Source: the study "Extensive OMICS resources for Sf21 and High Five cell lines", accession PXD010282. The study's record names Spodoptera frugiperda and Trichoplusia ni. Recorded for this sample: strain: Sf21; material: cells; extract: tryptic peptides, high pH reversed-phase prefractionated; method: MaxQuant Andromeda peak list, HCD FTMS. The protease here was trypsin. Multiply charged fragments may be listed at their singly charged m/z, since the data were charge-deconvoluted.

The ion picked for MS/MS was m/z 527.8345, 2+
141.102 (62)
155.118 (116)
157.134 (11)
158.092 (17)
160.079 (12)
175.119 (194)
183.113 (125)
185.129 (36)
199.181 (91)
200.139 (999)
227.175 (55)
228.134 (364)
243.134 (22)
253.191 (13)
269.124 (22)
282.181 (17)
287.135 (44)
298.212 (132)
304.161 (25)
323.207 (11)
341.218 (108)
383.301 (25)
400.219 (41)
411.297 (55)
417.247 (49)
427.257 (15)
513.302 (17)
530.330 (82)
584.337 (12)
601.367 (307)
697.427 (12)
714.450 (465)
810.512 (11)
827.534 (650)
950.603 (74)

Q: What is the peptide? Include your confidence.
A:
1. NIIIALIER	99%

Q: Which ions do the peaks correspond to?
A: 200.139 [a2], 827.534 [y7], 714.450 [y6], 228.134 [b2], 601.367 [y5], 175.119 [y1], 298.212 [int(IIA)], 341.218 [b3], 199.181 [int(II-CO)], 530.330 [y4], 411.297 [int(IIIA)], 227.175 [int(II)], 417.247 [y3], 287.135 [y2-NH3], 400.219 [y3-NH3], 185.129 [int(IA)], 304.161 [y2], 243.134 [int(IE)], 513.302 [y4-NH3], 158.092 [y1-NH3], 427.257 [int(ALIE)], 697.427 [y6-NH3], 584.337 [y5-NH3], 323.207 [b3-H2O], 157.134 [int(IA-CO)], 810.512 [y7-NH3]